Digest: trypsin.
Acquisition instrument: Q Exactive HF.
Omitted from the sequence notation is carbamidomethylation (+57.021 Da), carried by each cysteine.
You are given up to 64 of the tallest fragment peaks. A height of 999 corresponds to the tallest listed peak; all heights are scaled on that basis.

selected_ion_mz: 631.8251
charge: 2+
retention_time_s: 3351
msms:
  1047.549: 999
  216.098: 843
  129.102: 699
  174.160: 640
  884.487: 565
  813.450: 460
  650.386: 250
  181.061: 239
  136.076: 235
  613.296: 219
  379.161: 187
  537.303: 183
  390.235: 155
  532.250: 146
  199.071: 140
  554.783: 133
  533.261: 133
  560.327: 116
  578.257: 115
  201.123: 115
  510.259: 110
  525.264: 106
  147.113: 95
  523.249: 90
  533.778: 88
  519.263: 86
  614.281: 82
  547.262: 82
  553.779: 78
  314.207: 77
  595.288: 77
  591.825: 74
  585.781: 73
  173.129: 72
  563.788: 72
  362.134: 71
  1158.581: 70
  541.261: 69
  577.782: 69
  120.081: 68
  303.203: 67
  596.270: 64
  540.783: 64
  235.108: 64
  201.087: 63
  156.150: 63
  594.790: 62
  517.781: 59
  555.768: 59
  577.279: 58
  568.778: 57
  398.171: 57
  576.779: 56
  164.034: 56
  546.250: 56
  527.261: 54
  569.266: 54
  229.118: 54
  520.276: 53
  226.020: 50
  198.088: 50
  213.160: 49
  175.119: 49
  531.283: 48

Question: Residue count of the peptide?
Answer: Length: 11 residues.

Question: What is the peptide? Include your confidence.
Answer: SQYAYLFSGVK
Conf.: 99%
Other candidates: nothing close

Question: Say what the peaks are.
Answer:
| m/z | ion |
|---|---|
| 120.081 | imm F |
| 129.102 | y1-H2O |
| 136.076 | imm Y |
| 147.113 | y1 |
| 198.088 | b2-H2O |
| 199.071 | b2-NH3 |
| 216.098 | b2 |
| 235.108 | YA internal |
| 303.203 | y3 |
| 362.134 | b3-NH3 |
| 379.161 | b3 |
| 390.235 | y4 |
| 398.171 | YAY internal |
| 520.276 | y5-NH3 |
| 537.303 | y5 |
| 650.386 | y6 |
| 813.450 | y7 |
| 884.487 | y8 |
| 1047.549 | y9 |
| 1158.581 | y10-NH3 |

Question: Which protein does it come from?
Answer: Peptide ABC transporter substrate-binding protein (RI555_13010, A0AAW8WH84, Lactiplantibacillus pentosus), residues 130 to 140 (other genes whose proteins hold it: 7).

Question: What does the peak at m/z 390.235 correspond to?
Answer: Assignment for m/z 390.235: y4, i.e. the last 4 residues (SGVK), charge 1+.

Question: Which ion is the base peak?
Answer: What appears at m/z 1047.549 is y9, namely the last 9 residues (YAYLFSGVK), charge 1+.

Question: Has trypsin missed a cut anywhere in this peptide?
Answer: Count: 0.